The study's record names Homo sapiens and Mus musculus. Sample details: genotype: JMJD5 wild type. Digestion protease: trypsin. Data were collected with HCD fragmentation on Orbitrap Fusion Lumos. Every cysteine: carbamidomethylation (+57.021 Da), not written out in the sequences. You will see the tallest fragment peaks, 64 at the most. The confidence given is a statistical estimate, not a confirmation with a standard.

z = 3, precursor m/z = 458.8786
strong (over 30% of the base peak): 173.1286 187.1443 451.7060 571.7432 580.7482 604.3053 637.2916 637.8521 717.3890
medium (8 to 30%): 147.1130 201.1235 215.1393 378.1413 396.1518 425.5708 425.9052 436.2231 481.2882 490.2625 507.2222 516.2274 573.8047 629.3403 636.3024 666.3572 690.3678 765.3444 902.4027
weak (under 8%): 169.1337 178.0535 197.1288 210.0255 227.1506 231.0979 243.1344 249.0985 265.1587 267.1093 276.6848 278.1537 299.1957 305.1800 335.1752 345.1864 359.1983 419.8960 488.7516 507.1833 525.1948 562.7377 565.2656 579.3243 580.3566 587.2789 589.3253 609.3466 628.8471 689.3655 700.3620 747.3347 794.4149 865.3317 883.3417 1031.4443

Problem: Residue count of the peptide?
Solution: 12 residues.

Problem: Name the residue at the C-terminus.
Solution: Lysine, written K.

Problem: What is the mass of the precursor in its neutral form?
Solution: The value is 1373.614 Da, the product of (m/z − 1.00728) and 3.

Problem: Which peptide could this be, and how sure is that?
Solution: TLEEHEAETGMK (99%)

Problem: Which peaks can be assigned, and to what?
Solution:
147.1130  y1
278.1537  y2
335.1752  y3
436.2231  y4
565.2656  y5
636.3024  y6
765.3444  y7
902.4027  y8
451.7060  y8++
1031.4443  y9
516.2274  y9++
580.7482  y10++
637.2916  y11++
215.1393  b2
747.3347  y7-H2O
507.2222  y9-H2O++
571.7432  y10-H2O++
197.1288  b2-H2O
187.1443  a2
231.0979  ET internal
243.1344  LE internal
249.0985  EH-H2O internal
267.1093  EH internal
378.1413  EEH-H2O internal
396.1518  EEH internal
525.1948  EEHE internal
Probable second peptide in the scan: VPRQVQSFREK/3 at m/z 458.59, with b4 481.2882, y4 579.3243, b5 580.3566, y5 666.3572, y6 794.4149